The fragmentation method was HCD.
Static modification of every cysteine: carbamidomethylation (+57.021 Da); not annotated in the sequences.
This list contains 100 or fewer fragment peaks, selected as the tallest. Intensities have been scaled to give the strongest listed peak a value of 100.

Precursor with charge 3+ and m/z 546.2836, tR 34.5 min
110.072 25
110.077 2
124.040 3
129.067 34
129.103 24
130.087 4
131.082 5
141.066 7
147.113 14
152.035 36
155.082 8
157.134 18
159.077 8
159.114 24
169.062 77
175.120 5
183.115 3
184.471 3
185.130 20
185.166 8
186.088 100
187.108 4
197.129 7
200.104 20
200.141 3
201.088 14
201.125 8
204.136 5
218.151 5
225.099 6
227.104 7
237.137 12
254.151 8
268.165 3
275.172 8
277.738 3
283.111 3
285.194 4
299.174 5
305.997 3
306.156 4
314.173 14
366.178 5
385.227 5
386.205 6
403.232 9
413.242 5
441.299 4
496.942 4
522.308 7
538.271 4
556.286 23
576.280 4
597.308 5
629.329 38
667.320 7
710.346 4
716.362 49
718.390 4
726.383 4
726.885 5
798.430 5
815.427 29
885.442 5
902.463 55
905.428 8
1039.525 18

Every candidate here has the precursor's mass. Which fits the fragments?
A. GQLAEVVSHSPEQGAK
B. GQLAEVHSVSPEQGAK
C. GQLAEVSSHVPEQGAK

B fits best. How many b and y ions match? 11 for A, 13 for B and 10 for C.

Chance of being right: 0.99
Interpreted peaks: Imm-H at 110.072, internal-GA at 129.067, y1-H2O at 129.103, y1-NH3 at 130.087, y1 at 147.113, internal-LA-CO at 157.134, internal-SV-CO at 159.114, b2-NH3 at 169.062, internal-LA at 185.130, b2 at 186.088, internal-SV at 187.108, y2-H2O at 200.141, internal-AE at 201.088, y2-NH3 at 201.125, y2 at 218.151, internal-HS at 225.099, internal-PE at 227.104, internal-VH at 237.137, y3 at 275.172, b3 at 299.174, internal-LAE at 314.173, internal-EVH at 366.178, y4-NH3 at 386.205, y4 at 403.232, internal-LAEV at 413.242, y6 at 629.329, b14^2 at 710.346, y7 at 716.362, y14^2 at 726.383, y14^2 13C at 726.885, y8 at 815.427, y9-NH3 at 885.442, y9 at 902.463, y10 at 1039.525